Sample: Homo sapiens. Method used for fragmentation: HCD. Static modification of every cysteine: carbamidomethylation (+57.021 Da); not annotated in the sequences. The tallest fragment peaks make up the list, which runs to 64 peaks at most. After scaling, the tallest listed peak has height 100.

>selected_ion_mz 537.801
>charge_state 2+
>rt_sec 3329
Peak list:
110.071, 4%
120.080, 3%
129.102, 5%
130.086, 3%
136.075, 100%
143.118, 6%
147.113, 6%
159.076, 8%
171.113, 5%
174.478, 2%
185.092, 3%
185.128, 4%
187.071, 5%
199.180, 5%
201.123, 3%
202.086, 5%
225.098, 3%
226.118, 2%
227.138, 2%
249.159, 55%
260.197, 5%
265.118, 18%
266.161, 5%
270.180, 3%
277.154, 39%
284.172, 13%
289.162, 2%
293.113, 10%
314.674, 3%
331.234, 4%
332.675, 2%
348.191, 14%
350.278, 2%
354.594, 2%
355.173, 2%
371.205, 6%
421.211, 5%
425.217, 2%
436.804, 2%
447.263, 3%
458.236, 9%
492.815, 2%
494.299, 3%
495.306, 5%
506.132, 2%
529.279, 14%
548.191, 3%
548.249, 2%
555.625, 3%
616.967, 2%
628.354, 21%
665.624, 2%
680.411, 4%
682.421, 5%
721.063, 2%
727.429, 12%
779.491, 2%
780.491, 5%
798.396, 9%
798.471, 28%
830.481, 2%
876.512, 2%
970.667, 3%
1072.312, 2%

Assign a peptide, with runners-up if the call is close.
1) YLAVVASSHK [99%]

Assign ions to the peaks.
m/z 110.071: imm H
m/z 129.102: y1-H2O
m/z 130.086: y1-NH3
m/z 136.075: imm Y
m/z 143.118: AV-CO internal
m/z 147.113: y1
m/z 159.076: AS internal
m/z 171.113: AV internal
m/z 185.128: LA internal
m/z 225.098: SH internal
m/z 249.159: a2
m/z 266.161: y2-H2O
m/z 270.180: AVV internal
m/z 277.154: b2
m/z 284.172: y2
m/z 314.674: y6^2
m/z 348.191: b3
m/z 371.205: y3
m/z 447.263: b4
m/z 458.236: y4
m/z 529.279: y5

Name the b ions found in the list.
b2, b3 and b4.

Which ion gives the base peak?
mz=136.075; ion=imm Y; description=the immonium ion of tyrosine